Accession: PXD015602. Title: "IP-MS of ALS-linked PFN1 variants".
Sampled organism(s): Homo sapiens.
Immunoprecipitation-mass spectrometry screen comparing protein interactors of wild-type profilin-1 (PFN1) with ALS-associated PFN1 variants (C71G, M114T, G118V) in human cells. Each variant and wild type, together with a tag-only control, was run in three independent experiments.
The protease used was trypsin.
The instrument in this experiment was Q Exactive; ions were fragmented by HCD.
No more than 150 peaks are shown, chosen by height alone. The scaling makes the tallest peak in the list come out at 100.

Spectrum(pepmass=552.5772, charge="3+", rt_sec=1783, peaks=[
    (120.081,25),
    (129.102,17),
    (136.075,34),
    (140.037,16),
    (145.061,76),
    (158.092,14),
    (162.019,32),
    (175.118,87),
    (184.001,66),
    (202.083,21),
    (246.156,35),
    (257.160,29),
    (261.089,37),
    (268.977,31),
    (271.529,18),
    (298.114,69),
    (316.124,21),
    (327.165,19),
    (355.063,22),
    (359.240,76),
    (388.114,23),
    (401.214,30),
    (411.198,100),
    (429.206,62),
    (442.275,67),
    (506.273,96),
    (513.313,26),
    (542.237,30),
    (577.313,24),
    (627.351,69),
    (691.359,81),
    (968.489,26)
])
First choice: SGGGGLMEEM(ox)NAM(ox)LAR, 95%; else SGGGGLM(ox)EEMNAM(ox)LAR, 5%
Elemental formula: C64H110N20O25S3
Calculated mass: 1654.7113 Da
Explained intensity: 69%
Bonds covered: 10 of 15
Species: Homo sapiens
Neutral mass: 1654.710 Da
Identified fragments under the best match: [(411.198, "b6-H2O"), (506.273, "y4"), (175.118, "y1"), (691.359, "y6"), (145.061, "b2"), (359.240, "y3"), (298.114, "b5-H2O"), (442.275, "y4-CH4SO"), (429.206, "b6"), (261.089, "ME internal"), (246.156, "y2"), (401.214, "a6"), (542.237, "b7-H2O"), (513.313, "y5-CH4SO"), (577.313, "y5"), (316.124, "b5"), (202.083, "b3"), (158.092, "y1-NH3")]